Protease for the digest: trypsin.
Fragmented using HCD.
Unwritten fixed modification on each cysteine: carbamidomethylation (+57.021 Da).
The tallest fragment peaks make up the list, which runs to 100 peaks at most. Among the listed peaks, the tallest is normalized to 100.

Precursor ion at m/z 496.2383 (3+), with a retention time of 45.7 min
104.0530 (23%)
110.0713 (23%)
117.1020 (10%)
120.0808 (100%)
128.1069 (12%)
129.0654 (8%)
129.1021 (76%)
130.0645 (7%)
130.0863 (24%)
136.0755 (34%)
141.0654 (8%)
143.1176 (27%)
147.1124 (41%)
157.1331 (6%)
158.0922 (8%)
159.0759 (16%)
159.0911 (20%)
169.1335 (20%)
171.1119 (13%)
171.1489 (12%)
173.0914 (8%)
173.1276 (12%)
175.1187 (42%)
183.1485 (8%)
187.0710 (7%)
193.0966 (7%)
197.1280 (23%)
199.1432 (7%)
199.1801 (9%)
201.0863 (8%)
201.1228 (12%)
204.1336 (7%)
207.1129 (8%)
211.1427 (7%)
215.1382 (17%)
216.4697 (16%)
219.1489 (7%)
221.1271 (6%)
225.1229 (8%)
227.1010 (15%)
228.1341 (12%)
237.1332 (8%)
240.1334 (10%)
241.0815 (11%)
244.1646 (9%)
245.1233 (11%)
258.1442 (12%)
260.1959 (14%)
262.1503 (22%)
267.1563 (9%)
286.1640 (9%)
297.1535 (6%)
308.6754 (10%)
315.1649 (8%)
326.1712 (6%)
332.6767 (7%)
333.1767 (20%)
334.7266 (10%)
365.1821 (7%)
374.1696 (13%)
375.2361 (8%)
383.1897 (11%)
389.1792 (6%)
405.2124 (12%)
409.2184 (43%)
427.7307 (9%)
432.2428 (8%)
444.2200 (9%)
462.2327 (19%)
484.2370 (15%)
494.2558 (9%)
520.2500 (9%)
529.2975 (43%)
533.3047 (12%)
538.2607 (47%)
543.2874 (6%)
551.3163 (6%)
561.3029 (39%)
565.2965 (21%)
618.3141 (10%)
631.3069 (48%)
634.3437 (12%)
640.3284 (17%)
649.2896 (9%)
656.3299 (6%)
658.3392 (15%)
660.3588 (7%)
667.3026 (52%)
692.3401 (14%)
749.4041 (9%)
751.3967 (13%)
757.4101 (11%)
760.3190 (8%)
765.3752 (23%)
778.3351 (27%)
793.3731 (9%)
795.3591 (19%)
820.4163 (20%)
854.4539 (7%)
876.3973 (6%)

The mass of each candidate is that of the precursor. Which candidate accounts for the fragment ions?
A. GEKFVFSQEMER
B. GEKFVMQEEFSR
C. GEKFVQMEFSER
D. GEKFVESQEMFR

Candidate B.

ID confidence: 99%
Ion assignments: 175.1187 = y1 | 262.1503 = y2 | 409.2184 = y3 | 538.2607 = y4 | 667.3026 = y5 | 795.3591 = y6 | 187.0710 = b2 | 315.1649 = b3 | 462.2327 = b4 | 561.3029 = b5 | 692.3401 = b6 | 158.0922 = y1-NH3 | 245.1233 = y2-NH3 | 520.2500 = y4-H2O | 649.2896 = y5-H2O | 778.3351 = y6-NH3 | 389.1792 = y6-H2O++ | 297.1535 = b3-H2O | 444.2200 = b4-H2O | 543.2874 = b5-H2O | 159.0759 = a2 | 533.3047 = a5 | 375.2361 = int. KFV | 405.2124 = int. EKF | 104.0530 = imm M | 120.0808 = imm F
Likely also present: KEPEFPVEPVGEK (3+, m/z 495.59): 147.1124 = y1 | 258.1442 = b2 | 333.1767 = y3 | 432.2428 = y4 | 484.2370 = b4 | 529.2975 = y5 | 631.3069 = b5 | 658.3392 = y6 | 757.4101 = y7 | 854.4539 = y8